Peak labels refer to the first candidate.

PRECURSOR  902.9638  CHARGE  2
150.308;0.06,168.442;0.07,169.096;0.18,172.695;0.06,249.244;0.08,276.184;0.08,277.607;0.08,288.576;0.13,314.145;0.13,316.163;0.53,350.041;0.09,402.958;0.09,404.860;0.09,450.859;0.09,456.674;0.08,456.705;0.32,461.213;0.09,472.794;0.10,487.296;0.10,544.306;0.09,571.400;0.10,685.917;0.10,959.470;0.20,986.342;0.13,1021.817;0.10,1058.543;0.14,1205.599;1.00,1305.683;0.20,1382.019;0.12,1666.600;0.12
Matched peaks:
487.296 → y5
959.470 → y9
1058.543 → y10
1205.599 → y11
316.163 → internal PAF
Best candidate: NAPAFVFVDEIDAIAGR - high
Modified residues: none
Molecular formula: C82H125N21O25
Calculated mass: 1803.9155 Da
Precursor mass error: -1.4 ppm
Backbone bonds with an ion: 4 of 16
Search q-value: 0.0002
Precursor neutral mass: 1803.913 Da
Residues the ladder does not order: N1-V6, D9-D12, A13-R17

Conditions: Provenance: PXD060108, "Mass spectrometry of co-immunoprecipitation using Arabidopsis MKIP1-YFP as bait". Source species: Arabidopsis thaliana. Peptides were produced with trypsin as the protease. The spectra were recorded on Q Exactive. Note that fragments of known charge are reported as if singly charged.